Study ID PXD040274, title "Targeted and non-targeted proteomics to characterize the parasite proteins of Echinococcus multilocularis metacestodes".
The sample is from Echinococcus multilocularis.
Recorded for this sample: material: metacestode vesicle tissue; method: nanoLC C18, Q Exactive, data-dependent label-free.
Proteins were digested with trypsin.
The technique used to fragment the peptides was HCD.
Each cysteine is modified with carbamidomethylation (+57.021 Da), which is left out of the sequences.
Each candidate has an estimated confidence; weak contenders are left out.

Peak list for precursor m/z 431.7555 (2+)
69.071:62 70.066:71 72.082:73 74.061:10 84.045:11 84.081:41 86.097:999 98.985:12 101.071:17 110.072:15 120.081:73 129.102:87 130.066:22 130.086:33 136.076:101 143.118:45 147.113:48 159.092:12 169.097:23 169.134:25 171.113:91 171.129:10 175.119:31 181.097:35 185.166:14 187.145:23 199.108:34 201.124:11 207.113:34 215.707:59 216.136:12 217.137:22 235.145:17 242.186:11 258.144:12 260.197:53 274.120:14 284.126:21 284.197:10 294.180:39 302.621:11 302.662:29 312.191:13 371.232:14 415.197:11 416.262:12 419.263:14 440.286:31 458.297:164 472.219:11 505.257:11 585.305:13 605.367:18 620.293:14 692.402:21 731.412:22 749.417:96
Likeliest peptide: IGSFPTLK
Confidence: high, 99%
Mods: none
Chemical formula: C41H67N9O11
Explained intensity: 73%
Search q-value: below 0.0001
Source protein: Protein disulfide-isomerase (EmuJ_000094600, A0A087VY02)
Stretches of unproven order: P5-T6
Ion assignments:
70.066 Imm-P
74.061 Imm-T
84.081 Imm-K-NH3
86.097 Imm-L/I
120.081 Imm-F
129.102 y1-H2O
130.086 y1-NH3
143.118 a2
147.113 y1
171.113 b2
181.097 int. PT-H2O
199.108 int. PT
242.186 y2-H2O
258.144 b3
260.197 y2
294.180 y5-H2O²⁺
312.191 int. PTL
440.286 y4-H2O
458.297 y4
585.305 b6-H2O
605.367 y5
692.402 y6
731.412 y7-H2O
749.417 y7